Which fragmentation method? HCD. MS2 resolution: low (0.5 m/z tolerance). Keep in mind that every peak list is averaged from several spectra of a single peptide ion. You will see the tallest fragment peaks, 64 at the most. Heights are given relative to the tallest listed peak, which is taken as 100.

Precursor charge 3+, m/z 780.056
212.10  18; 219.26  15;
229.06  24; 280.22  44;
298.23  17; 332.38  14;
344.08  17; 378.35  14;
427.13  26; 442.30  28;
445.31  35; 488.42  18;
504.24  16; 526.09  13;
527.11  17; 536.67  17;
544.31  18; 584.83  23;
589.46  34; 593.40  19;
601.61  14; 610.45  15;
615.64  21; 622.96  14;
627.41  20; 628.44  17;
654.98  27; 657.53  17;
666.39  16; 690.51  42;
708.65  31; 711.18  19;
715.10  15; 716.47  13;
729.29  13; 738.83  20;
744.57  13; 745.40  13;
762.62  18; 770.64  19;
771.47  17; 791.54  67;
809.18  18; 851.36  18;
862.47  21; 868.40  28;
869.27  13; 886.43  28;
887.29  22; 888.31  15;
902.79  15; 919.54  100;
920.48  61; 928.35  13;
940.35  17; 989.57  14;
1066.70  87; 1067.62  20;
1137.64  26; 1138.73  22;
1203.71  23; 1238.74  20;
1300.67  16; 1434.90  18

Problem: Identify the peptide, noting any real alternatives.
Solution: NNDTVTTSAPVTAFGATTTNNIK
Conf.: high

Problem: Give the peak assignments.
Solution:
* 919.54 = y9
* 1066.70 = y10
* 791.54 = y7
* 920.48 = y9+i
* 690.51 = y6
* 445.31 = b4
* 589.46 = y5
* 886.43 = b9-H2O
* 1137.64 = y11
* 229.06 = b2
* 1138.73 = y11+i
* 862.47 = y8
* 738.83 = b15^2
* 627.41 = b6-H2O
* 1067.62 = y10+i
* 1238.74 = y12
* 544.31 = b5
* 488.42 = y4
* 1434.90 = y14
* 344.08 = b3
* 601.61 = b12^2

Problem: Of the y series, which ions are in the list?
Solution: y4, y5, y6, y7, y8, y9, y10, y11, y12 and y14.

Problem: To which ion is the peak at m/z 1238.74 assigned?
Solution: m/z 1238.74, ion y12, the last 12 residues (TAFGATTTNNIK), charge 1+.

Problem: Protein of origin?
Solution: Flagellin (fliC, P04949), residues 177 to 199.